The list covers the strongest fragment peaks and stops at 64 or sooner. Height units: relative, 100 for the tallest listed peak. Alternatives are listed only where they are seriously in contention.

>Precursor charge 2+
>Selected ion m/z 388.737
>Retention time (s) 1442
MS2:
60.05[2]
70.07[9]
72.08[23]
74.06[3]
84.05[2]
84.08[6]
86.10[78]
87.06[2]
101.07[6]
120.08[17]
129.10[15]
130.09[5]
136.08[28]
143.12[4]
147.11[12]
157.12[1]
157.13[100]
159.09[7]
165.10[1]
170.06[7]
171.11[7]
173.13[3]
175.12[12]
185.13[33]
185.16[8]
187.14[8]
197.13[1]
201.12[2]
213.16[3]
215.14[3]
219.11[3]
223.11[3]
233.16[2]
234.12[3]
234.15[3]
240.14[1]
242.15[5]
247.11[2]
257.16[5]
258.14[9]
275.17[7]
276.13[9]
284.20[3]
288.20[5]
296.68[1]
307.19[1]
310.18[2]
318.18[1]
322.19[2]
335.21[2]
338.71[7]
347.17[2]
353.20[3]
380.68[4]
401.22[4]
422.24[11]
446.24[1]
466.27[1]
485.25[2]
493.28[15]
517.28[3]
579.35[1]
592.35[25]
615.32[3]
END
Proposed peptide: AIVAFQK
Estimated confidence: 98%
Runners-up: n/a
Elemental formula: C37H61N9O9
Monoisotopic mass: 775.4592 Da
Share of listed intensity explained: 73%
Cleavages seen: 5 of 6
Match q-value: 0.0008
Protein: Stress-induced-phosphoprotein 1 (PSYICH_LOCUS12212, A0A9P0D9B6)
Location: 451-457
Neutral mass: 775.459 Da
What each peak is:
immonium V	72.08
immonium Q-NH3	84.05
immonium K-NH3	84.08
immonium L/I	86.10
immonium Q	101.07
immonium F	120.08
y1-H2O	129.10
y1-NH3	130.09
internal VA-CO	143.12
y1	147.11
a2	157.13
internal VA	171.11
b2	185.13
internal IV-CO	185.16
internal IV	213.16
internal AF	219.11
y2-H2O	257.16
y2-NH3	258.14
y2	275.17
internal FQ	276.13
b3	284.20
y5++	296.68
internal VAF	318.18
internal AFQ	347.17
y3	422.24
internal VAFQ	446.24
y4	493.28
y5	592.35

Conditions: Organism(s): Psylliodes chrysocephalus. The sample: material: whole body, adult females (pool of 4). Cleaved with trypsin. Instrument: Q Exactive; fragmentation: HCD.